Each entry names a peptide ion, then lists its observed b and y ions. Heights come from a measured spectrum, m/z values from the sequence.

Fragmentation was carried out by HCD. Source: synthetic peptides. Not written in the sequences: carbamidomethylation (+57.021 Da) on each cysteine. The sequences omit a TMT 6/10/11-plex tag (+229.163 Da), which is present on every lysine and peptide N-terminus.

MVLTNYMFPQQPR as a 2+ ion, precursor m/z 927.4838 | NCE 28
175.119: 10 y1;
272.172: 35 y2;
361.211: 100 b1;
460.279: 96 b2;
573.363: 75 b3;
625.342: 87 y5;
674.411: 30 b4;
772.410: 32 y6;
788.454: 23 b5;
903.451: 30 y7;
951.517: 40 b6;
1066.514: 18 y8;
1082.558: 39 b7;
1180.557: 34 y9;
1229.626: 68 b8;
1281.604: 52 y10;
1394.688: 41 y11;
1493.757: 29 y12

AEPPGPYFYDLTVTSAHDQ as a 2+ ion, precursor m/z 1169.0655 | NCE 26
399.162: 48 y3;
430.250: 100 b2;
470.199: 12 y4;
527.303: 7 b3;
557.231: 18 y5;
658.279: 39 y6;
681.377: 7 b5;
757.348: 7 y7;
858.395: 15 y8;
954.444: 39 y17^2;
971.479: 15 y9;
1038.517: 22 b17^2;
1086.506: 8 y10;
1088.561: 10 b8;
1096.031: 64 b18^2;
1366.652: 20 b10;
1679.852: 15 b13;
1907.881: 11 y17;
1938.969: 7 b16

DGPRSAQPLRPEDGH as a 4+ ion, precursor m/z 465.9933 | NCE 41
156.077: 100 y1;
213.098: 35 y2;
277.614: 4 y5^2;
328.125: 11 y3;
328.190: 14 b4^2;
345.197: 62 b1;
371.706: 6 b5^2;
402.219: 36 b2;
407.224: 21 b6^2;
412.206: 1 y7^2;
436.584: 9 b10^3;
457.168: 4 y4;
460.733: 11 y8^2;
468.935: 2 b11^3;
471.254: 83 b7^2;
499.271: 1 b3;
506.259: 8 y14^3;
511.949: 17 b12^3;
519.780: 9 b8^2;
550.292: 59 b13^3;
554.221: 15 y5;
569.299: 19 b14^3;
576.322: 13 b9^2;
681.847: 8 y12^2;
758.884: 1 y14^2;
813.442: 1 b6;
920.458: 6 y8;
941.500: 2 b7

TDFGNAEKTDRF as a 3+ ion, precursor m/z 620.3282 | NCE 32
166.086: 5 y1;
322.187: 58 y2;
331.218: 5 b1;
437.214: 2 y3;
446.245: 55 b2;
448.264: 20 y5^2;
512.785: 3 y6^2;
538.262: 3 y4;
548.303: 7 y7^2;
593.313: 14 b3;
605.325: 11 y8^2;
633.836: 18 y9^2;
650.335: 12 b4;
661.361: 27 b8^2;
707.370: 81 y10^2;
711.885: 9 b9^2;
764.378: 14 b5;
764.883: 13 y11^2;
769.399: 100 b10^2;
835.415: 8 b6;
895.520: 2 y5;
964.457: 9 b7

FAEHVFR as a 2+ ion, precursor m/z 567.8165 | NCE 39
175.119: 80 y1;
322.187: 13 y2;
357.692: 60 b4^2;
377.239: 18 b1;
407.226: 12 b5^2;
421.256: 7 y3;
448.276: 19 b2;
558.315: 33 y4;
577.318: 100 b3;
714.377: 49 b4;
758.394: 14 y6;
813.446: 17 b5